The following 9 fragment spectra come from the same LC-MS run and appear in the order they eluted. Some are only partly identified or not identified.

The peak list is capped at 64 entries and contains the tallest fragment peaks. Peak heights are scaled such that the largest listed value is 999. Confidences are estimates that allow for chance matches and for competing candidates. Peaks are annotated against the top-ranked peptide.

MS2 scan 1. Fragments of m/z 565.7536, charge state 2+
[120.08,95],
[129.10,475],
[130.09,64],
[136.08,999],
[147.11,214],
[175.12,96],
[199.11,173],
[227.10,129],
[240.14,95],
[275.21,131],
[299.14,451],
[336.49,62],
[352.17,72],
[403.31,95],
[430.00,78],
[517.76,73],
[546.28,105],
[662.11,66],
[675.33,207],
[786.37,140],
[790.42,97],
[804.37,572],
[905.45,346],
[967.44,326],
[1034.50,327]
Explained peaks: y1 +R 175.12, y4 +ELE 546.28, y5 +E 675.33, y6 +E 804.37, y7 +Y 967.44, y6-H2O 786.37, a2 299.14, immonium Y 136.08
Assignment: YYEEELER - 99%

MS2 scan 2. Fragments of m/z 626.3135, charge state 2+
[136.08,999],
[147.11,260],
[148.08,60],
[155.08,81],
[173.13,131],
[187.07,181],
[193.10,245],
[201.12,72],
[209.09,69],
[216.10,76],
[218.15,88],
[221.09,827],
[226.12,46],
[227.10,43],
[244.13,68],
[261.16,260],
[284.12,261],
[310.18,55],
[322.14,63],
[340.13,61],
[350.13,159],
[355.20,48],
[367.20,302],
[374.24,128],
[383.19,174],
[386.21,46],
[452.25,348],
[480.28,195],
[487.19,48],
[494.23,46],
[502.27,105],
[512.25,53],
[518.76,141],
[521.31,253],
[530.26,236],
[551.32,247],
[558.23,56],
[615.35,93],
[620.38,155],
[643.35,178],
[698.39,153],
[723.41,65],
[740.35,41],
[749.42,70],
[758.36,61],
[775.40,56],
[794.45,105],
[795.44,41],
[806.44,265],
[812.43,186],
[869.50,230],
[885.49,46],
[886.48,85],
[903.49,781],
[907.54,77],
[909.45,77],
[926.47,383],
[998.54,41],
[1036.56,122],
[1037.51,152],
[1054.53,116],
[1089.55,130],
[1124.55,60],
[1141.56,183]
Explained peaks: y1 +K 147.11, y3 +GG 261.16, y4 +I 374.24, y10 2+ 518.76, b2 +QS 216.10, y3-NH3 244.13, immonium Y 136.08
Assignment: QSTDSYPVIGGK - 90%

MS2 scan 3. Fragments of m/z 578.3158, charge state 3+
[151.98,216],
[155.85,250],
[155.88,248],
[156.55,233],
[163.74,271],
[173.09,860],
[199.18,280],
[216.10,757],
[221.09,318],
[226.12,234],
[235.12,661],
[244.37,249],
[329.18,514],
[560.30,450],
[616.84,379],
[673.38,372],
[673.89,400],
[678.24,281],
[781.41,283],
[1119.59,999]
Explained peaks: y10 1119.59, y10 2+ 560.30, y11 2+ +L 616.84, y12 2+ +L 673.38, b2 +TA 173.09, int(SQL) 329.18, y12 2+ iso1 673.89
Assignment: TASQLLSDLTDKEALK - 90%

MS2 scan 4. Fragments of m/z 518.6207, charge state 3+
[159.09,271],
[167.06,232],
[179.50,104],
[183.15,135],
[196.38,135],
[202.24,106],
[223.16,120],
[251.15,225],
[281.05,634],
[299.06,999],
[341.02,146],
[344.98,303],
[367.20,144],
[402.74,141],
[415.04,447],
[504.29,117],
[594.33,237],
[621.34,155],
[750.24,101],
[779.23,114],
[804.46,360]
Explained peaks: y3 +GYK 367.20, y5 +NL 594.33, y7 +PL 804.46, y7 2+ 402.74, b2 +HL 251.15, a2 223.16, immonium W 159.09
Assignment: HLLAWEPLNLGYK - 90%

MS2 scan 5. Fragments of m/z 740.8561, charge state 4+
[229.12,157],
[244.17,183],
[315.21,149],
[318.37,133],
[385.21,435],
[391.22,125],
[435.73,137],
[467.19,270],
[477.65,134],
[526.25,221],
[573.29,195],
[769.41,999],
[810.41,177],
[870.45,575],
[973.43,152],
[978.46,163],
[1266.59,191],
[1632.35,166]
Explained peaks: y2 +PK 244.17, y3 +A 315.21, y5 +EE 573.29, y7 +PV 769.41, y7 2+ 385.21, y8 +T 870.45, y8 2+ 435.73, b4 467.19, int(VE) 229.12, int(PVEEA) 526.25
Assignment: ATFM[+15.9949]VGSYGPRPEEYEFLTPVEEAPK - 60%

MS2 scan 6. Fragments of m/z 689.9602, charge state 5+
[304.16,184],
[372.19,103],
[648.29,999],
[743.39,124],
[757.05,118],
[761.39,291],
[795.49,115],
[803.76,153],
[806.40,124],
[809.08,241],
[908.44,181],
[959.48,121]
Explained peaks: y2 +ER 304.16, y6 648.29, y7 +I 761.39, y8 +F 908.44, b23 3+ 809.08, y7-H2O 2+ 372.19
Assignment: APTGGHPVVQLHGYMENKPLGLQIFIGTADER - 60%

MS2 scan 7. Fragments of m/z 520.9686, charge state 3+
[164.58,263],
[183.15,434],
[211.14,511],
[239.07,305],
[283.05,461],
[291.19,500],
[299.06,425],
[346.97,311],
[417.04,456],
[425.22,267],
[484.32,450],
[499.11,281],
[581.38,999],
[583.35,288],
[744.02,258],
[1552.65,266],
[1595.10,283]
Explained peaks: y4 484.32, y5 +P 581.38, y5 2+ 291.19, b2 +IP 211.14, b8-H2O 2+ 425.22, a2 183.15
Assignment: IPHDFGLSIPPVIR - 60%

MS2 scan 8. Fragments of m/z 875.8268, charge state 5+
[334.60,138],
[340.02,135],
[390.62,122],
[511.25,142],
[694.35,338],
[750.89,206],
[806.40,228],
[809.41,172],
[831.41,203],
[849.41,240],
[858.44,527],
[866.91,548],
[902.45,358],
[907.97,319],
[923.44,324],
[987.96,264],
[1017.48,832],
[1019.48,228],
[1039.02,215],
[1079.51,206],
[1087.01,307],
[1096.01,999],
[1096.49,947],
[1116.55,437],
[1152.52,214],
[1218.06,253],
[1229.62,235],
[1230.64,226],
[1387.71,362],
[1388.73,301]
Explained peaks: y6 831.41, y7 +A 902.45, y8 +D 1017.48, y9 +V 1116.55, y10 +L 1229.62, y12 +SA 1387.71, y12 2+ 694.35, y13 2+ +L 750.89, y15 2+ +SQ 858.44, y16 2+ +V 907.97, b7 849.41, b15 2+ 866.91, b16 2+ +L 923.44, b17 2+ +E 987.96, b19 2+ +TD 1096.01, b20 2+ +I 1152.52, y14-NH3 2+ 806.40, b19-H2O 2+ 1087.01
Assignment: FEESKEVAETSMHNLLETDIEQVSQLSALVDAQLDYHR - 90%

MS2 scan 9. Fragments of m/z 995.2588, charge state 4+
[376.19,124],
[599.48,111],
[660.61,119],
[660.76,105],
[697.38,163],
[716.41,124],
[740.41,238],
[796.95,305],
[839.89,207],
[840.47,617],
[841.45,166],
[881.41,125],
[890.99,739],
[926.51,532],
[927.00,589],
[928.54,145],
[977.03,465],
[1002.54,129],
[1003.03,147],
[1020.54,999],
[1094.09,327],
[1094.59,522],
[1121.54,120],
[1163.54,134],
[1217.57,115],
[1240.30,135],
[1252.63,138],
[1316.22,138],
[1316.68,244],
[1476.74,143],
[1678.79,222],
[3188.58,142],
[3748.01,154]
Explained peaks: y6 716.41, y12 2+ 740.41, y13 2+ +L 796.95, y14 2+ +S 840.47, y15 2+ +T 890.99, y16 2+ +A 926.51, y17 2+ +T 977.03, y18 2+ +S 1020.54, y19 2+ +F 1094.09, b3 +LFD 376.19, b12 1476.74, b14 +SD 1678.79, b14 2+ 839.89, b10-NH3 1217.57, y19 2+ iso1 1094.59
Assignment: LFDQFFGEHLLESDLFSTATSLSPFYLRPPSFLR - 90%

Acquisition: Organism(s): Mus musculus. Proteins were digested with trypsin. Acquisition: HCD on Orbitrap Exploris 480.